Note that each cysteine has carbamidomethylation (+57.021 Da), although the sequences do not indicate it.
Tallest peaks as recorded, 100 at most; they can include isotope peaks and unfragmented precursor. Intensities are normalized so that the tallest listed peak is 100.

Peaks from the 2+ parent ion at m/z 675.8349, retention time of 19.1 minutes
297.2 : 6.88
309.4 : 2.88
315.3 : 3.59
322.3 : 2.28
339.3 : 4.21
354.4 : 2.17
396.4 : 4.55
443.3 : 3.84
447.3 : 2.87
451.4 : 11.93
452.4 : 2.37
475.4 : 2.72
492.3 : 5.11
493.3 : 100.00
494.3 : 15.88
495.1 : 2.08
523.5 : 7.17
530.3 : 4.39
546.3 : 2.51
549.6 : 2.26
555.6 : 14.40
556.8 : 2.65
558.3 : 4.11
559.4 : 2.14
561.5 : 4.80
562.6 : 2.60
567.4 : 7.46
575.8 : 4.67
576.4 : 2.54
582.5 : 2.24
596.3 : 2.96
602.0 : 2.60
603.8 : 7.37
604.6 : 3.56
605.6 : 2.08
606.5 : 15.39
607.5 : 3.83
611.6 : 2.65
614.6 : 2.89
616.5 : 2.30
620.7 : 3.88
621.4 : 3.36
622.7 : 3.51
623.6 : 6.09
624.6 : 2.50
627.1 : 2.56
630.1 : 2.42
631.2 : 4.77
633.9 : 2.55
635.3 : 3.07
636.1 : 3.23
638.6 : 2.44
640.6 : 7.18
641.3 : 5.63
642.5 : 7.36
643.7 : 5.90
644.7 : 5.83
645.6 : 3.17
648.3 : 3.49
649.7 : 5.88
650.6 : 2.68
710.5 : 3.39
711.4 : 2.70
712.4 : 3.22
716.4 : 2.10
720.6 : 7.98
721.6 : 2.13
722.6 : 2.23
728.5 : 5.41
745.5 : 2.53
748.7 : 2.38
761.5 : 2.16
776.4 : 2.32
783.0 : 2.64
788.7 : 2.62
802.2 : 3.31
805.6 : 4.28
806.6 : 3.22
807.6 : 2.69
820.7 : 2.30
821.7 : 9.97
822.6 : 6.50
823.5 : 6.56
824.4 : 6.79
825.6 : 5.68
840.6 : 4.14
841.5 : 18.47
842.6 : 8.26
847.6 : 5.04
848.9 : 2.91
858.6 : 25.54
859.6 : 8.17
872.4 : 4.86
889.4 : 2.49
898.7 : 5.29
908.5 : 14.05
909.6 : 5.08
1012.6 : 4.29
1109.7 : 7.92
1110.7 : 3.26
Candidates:
1) AENQSTNLPGPGR[Label:13C(6)15N(4)]	confident, 99%
Modifications: a heavy SILAC label on R13; Chemical formula: C48[13C]6H89N15[15N]4O21; Calculated monoisotopic mass: 1349.6563 Da; Bonds covered: 9 of 12; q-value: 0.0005; Precursor neutral mass: 1349.655 Da
Annotated peaks: 297.2 b3-H2O, 315.3 b3, 339.3 y3, 396.4 y4, 443.3 b4, 493.3 y5, 494.3 y5 M+1, 606.5 y6, 607.5 y6 M+1, 720.6 y7, 721.6 y7 M+1, 728.5 b7-NH3, 745.5 b7, 821.7 y8, 822.6 y8 M+1, 840.6 b8-H2O, 841.5 b8-NH3, 842.6 b8-NH3 M+1, 858.6 b8, 859.6 b8 M+1, 908.5 y9, 909.6 y9 M+1, 1012.6 b10, 1109.7 b11, 1110.7 b11 M+1

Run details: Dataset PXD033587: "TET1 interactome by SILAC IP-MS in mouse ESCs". The material is from Mus musculus. Sample details: material: embryonic stem cells; silac mix: empty vector IP (light) vs Tet1 FLAG IP (heavy). The sample was digested using trypsin. Mass spectrometer LTQ Orbitrap Velos, fragmentation CID. Fragments were measured at unit resolution, so match them within 0.5 m/z.